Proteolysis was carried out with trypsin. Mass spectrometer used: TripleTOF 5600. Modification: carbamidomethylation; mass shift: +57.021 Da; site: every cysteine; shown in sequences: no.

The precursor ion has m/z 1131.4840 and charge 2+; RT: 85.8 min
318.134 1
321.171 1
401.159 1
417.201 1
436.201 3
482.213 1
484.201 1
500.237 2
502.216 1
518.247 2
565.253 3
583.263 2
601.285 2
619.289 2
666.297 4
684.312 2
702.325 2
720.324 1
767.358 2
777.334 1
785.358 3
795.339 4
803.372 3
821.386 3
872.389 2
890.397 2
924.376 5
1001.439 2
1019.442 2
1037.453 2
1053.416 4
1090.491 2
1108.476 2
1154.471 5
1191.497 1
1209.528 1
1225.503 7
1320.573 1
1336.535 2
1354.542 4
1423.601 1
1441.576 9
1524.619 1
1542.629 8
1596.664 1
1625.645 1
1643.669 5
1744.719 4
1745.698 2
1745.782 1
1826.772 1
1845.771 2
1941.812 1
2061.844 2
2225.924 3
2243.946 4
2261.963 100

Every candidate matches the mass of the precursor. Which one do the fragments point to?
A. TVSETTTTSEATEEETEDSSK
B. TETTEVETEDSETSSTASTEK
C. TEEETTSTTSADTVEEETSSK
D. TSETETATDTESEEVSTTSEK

The answer is A. Matching b and y ions: 25 for A, 0 for B, 3 for C and 2 for D.

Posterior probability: 99%
Identified fragments:
precursor	2261.963
y13	1441.576
y14	1542.629
y11	1225.503
y15	1643.669
y8	924.376
y10	1154.471
y16	1744.719
y12	1354.542
y9	1053.416
y6	666.297
y7	795.339
y5	565.253
y4	436.201
b8-H2O	803.372
b8	821.386
y17	1845.771
y19	2061.844
b10-H2O	1019.442
b5-H2O	500.237
b6-H2O	601.285
b11-H2O	1090.491
b7-H2O	702.325
b10	1037.453
y12-H2O	1336.535
b5	518.247
b9-H2O	890.397
b6	619.289
b15	1596.664
b4	417.201
b13-H2O	1320.573
y3	321.171
b12	1209.528
b18	1941.812
y15-H2O	1625.645
b17	1826.772
y7-H2O	777.334
y14-H2O	1524.619